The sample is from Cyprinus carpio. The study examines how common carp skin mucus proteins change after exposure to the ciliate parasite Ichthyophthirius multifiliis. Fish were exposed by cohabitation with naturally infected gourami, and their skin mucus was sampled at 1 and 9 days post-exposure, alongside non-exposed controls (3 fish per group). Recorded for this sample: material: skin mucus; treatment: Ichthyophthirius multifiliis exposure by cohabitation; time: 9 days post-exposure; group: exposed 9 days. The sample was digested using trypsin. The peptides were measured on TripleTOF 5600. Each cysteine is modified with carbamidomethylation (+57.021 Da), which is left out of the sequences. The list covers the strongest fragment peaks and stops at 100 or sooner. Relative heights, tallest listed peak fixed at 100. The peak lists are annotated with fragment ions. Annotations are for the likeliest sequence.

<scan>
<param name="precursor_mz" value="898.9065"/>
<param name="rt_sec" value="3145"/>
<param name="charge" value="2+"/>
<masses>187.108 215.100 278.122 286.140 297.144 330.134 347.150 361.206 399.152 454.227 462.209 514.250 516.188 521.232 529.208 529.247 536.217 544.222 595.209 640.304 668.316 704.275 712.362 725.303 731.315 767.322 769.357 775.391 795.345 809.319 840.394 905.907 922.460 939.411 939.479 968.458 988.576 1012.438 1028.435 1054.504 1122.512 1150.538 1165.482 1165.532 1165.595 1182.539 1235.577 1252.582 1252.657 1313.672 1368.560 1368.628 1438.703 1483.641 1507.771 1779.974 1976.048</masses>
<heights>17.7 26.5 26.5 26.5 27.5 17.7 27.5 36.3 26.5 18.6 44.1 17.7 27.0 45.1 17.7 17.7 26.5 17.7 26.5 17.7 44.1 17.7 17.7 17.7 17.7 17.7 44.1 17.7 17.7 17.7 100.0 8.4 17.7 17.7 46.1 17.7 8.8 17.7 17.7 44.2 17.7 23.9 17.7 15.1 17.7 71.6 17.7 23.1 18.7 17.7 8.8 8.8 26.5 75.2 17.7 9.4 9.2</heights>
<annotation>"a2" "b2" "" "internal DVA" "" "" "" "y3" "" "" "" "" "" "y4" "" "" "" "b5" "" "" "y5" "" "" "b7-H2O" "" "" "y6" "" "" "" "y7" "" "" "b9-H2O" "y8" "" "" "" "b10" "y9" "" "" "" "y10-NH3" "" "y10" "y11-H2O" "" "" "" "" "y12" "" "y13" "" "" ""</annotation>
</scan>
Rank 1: VDVDDAQDVATFCDVK - confident, 99%
Molecular formula: C75H117N19O30S
Calculated mass: 1795.7934 Da
Precursor mass error: +2.8 ppm
Explained intensity: 48%
Cleavages seen: 12 of 15
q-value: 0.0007
From protein: Thioredoxin (txnb, A0A8C2HF34)
Location: 59-74
Order not fixed by the main ion series: V1-D2, D14-K16